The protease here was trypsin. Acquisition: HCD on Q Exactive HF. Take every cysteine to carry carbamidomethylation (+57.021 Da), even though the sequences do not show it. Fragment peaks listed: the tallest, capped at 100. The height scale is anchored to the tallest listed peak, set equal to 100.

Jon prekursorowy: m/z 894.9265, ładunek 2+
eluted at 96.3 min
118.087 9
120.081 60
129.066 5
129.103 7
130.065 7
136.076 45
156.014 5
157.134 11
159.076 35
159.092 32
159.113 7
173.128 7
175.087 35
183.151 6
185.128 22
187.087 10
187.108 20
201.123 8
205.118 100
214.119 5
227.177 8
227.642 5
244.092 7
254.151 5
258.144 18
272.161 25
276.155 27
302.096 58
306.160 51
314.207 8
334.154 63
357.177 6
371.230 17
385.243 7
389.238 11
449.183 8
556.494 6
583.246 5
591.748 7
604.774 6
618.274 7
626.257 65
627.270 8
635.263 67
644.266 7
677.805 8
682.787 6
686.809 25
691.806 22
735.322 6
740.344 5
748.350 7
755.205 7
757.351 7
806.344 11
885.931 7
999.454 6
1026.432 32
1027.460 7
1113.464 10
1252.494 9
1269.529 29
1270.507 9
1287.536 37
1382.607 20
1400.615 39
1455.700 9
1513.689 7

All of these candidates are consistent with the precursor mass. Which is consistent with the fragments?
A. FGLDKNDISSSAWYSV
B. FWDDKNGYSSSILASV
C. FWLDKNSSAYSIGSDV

Result: B, FWDDKNGYSSSILASV. Matched b and y ion counts: 2 for A, 15 for B and 4 for C.

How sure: very strong
What each peak is: 118.09 [y1] | 205.12 [y2] | 276.16 [y3] | 389.24 [y4] | 1455.70 [y14] | 334.15 [b2] | 449.18 [b3] | 806.34 [b6] | 1026.43 [b8] | 1113.46 [b9] | 1287.54 [b11] | 644.27 [b11(2+)] | 1400.62 [b12] | 1513.69 [b13] | 757.35 [b13(2+)] | 187.11 [y2-H2O] | 258.14 [y3-H2O] | 371.23 [y4-H2O] | 591.75 [b10-H2O(2+)] | 1269.53 [b11-H2O] | 1270.51 [b11-NH3] | 635.26 [b11-H2O(2+)] | 1382.61 [b12-H2O] | 691.81 [b12-H2O(2+)] | 748.35 [b13-H2O(2+)] | 306.16 [a2] | 885.93 [parent-H2O(2+)] | 157.13 [internal-LA-CO] | 159.08 [internal-AS] | 173.13 [internal-SI-CO] | 185.13 [internal-LA] | 201.12 [internal-SI] | 227.18 [internal-IL] | 254.15 [internal-LAS-H2O] | 272.16 [internal-LAS] | 314.21 [internal-SIL] | 385.24 [internal-SILA] | 120.08 [imm. F] | 136.08 [imm. Y] | 159.09 [imm. W]